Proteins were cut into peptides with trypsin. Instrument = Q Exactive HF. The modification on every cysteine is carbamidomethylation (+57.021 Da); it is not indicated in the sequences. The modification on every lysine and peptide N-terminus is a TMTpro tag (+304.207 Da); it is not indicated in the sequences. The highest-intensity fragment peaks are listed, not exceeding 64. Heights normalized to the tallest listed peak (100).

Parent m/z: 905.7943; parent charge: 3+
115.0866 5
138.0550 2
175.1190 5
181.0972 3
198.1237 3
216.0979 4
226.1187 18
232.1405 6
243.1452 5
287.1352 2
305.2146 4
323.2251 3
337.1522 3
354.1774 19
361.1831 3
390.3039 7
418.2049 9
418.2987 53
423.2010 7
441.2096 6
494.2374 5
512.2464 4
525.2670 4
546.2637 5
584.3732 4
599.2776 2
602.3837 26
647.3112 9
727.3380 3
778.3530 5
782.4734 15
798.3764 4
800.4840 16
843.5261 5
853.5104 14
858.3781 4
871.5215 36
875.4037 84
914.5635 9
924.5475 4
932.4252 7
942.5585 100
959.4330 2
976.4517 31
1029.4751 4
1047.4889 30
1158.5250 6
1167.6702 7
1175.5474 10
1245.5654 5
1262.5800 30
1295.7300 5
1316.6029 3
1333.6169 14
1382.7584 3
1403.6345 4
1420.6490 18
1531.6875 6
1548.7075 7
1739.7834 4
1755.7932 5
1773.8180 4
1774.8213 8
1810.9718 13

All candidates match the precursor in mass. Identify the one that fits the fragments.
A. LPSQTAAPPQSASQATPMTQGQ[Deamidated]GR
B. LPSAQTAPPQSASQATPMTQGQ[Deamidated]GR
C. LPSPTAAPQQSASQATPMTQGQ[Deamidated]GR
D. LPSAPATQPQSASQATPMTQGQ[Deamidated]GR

Chosen: C (LPSPTAAPQQSASQATPMTQGQ[Deamidated]GR). The b and y ion matches total 21 for A, 21 for B, 25 for C and 23 for D.

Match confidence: confident
Annotation: 175.1190: y1 | 181.0972: y3++ | 198.1237: int. PQ-CO | 216.0979: int. QS | 226.1187: int. PQ | 232.1405: y2 | 287.1352: int. QSA | 305.2146: cleaved tag | 354.1774: int. PQQ | 361.1831: y3 | 390.3039: a1 | 418.2049: y4 | 418.2987: b1 | 441.2096: int. PQQS | 512.2464: int. PQQSA | 525.2670: int. PSPTAA | 546.2637: y5 | 584.3732: b3-H2O | 599.2776: int. PQQSAS | 602.3837: b3 | 647.3112: y6 | 778.3530: y7 | 782.4734: b5-H2O | 800.4840: b5 | 843.5261: a6 | 853.5104: b6-H2O | 858.3781: y8-NH3 | 871.5215: b6 | 875.4037: y8 | 914.5635: a7 | 924.5475: b7-H2O | 942.5585: b7 | 959.4330: y9-NH3 | 976.4517: y9 | 1029.4751: y10-H2O | 1047.4889: y10 | 1158.5250: y11-NH3 | 1167.6702: b9 | 1175.5474: y11 | 1262.5800: y12 | 1295.7300: b10 | 1333.6169: y13 | 1382.7584: b11 | 1403.6345: y14-NH3 | 1420.6490: y14 | 1531.6875: y15-NH3 | 1548.7075: y15 | 1755.7932: y17-H2O | 1773.8180: y17 | 1774.8213: y17 iso1